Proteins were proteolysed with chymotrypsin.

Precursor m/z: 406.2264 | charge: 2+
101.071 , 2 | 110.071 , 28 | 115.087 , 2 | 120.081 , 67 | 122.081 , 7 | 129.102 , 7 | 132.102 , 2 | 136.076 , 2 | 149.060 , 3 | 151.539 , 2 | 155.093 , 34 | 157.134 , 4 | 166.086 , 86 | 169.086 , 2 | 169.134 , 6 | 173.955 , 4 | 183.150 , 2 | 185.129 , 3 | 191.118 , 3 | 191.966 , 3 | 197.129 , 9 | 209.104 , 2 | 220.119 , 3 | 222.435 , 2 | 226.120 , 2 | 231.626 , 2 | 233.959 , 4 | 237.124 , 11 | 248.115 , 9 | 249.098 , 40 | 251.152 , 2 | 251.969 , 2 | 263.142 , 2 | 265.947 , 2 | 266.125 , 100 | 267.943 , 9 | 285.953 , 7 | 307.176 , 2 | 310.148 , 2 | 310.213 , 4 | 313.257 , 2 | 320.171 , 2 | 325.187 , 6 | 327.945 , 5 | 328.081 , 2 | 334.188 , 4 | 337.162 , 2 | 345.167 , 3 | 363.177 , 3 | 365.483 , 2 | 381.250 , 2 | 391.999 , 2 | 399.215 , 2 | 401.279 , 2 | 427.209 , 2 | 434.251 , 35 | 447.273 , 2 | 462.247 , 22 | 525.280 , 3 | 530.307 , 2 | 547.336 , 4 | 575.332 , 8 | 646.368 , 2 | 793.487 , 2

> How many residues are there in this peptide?
It has 7 residues.

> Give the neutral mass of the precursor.
Mass (neutral) 810.438 Da, computed as (m/z − 1.00728) × 2.

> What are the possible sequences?
HQPVLAF, 0.98

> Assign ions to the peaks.
y1 = 166.086; y2 = 237.124; b2 = 266.125; b3 = 363.177; b4 = 462.247; b4²⁺ = 231.626; b5 = 575.332; b6 = 646.368; b2-H2O = 248.115; b2-NH3 = 249.098; b3-H2O = 345.167; a4 = 434.251; a5 = 547.336; internal-LA-CO = 157.134; internal-PV-CO = 169.134; internal-LA = 185.129; internal-PV = 197.129; internal-QP = 226.120; internal-PVL = 310.213; internal-QPV = 325.187; internal-PVLA = 381.250; imm. Q = 101.071; imm. H = 110.071; imm. F = 120.081

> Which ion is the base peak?
m/z 266.125 corresponds to b2, i.e. the first 2 residues (HQ), charge 1+.

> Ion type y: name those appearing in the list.
y1 and y2.

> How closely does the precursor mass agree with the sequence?
m/z (calc) = 406.2267; error = -0.7 ppm.